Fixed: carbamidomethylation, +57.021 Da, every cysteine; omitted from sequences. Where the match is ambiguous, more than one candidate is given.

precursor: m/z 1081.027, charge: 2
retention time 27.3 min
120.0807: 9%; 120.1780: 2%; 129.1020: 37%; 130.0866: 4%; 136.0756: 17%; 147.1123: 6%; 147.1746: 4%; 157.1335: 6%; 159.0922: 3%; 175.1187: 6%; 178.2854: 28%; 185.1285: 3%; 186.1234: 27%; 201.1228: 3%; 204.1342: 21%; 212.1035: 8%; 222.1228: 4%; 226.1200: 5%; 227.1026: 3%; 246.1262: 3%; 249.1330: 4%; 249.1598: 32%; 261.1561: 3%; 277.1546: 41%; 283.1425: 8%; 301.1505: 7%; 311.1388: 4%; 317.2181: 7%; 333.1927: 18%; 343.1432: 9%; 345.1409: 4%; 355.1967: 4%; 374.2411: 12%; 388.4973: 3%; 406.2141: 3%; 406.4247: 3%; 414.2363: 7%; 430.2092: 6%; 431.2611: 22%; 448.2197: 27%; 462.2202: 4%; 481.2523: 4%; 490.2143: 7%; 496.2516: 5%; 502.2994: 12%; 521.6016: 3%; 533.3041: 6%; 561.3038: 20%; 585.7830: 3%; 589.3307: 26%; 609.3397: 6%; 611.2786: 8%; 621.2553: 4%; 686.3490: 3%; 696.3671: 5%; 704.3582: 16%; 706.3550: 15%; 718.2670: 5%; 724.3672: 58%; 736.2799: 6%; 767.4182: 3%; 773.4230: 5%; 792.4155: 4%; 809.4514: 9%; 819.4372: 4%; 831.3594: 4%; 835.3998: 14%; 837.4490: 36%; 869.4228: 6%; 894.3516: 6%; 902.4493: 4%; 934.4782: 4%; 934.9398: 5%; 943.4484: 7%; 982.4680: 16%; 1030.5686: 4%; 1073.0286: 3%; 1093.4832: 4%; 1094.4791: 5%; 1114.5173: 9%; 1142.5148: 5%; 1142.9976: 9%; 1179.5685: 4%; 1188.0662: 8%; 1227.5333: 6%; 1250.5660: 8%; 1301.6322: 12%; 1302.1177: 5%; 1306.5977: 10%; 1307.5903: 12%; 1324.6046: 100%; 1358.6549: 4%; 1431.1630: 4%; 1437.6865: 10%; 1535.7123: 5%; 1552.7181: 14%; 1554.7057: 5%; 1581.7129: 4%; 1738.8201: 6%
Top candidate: IYFGKDIPNMFMDSAGGLGK (confidence 99%)
Modifications: none; Calculated monoisotopic mass: 2160.0384 Da; Organism: Mus musculus; Observed mass: 2160.039 Da
Annotated peaks: {"1324.6046": "y13", "724.3672": "b6", "277.1546": "b2", "129.1020": "y1-H2O", "837.4490": "b7", "249.1598": "a2", "186.1234": "y2-H2O", "448.2197": "int. FGKD", "589.3307": "y7", "431.2611": "y5", "204.1342": "y2", "333.1927": "int. FGK", "136.0756": "imm. Y", "704.3582": "y8", "982.4680": "y10", "706.3550": "b6-H2O", "835.3998": "y9", "1552.7181": "y15", "374.2411": "y4", "502.2994": "y6", "1307.5903": "y13-H2O 13C", "1437.6865": "y14", "1306.5977": "y13-H2O", "809.4514": "a7", "120.0807": "imm. F", "343.1432": "int. PNM", "283.1425": "int. YF-CO", "212.1035": "int. PN", "301.1505": "int. GKD", "490.2143": "int. PNMF", "317.2181": "y3", "414.2363": "y5-NH3", "609.3397": "b5", "147.1123": "y1", "736.2799": "int. PNMFMD", "869.4228": "y17 2+", "1554.7057": "b13-H2O", "696.3671": "a6", "130.0866": "y1-NH3", "819.4372": "b7-H2O", "311.1388": "int. YF", "621.2553": "int. PNMFM", "686.3490": "y8-H2O", "406.2141": "b3-H2O"}

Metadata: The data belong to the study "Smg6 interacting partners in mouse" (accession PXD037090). The sample was sourced from Mus musculus. Sample conditions: material: chromatoid body from testis; genotype: Smg6 germ-cell conditional knockout (Ngn3-Cre); extract: DDX4 immunoprecipitation (chromatoid body isolation). The protease here was trypsin. Fragment spectra were generated by HCD and measured on LTQ Orbitrap Elite.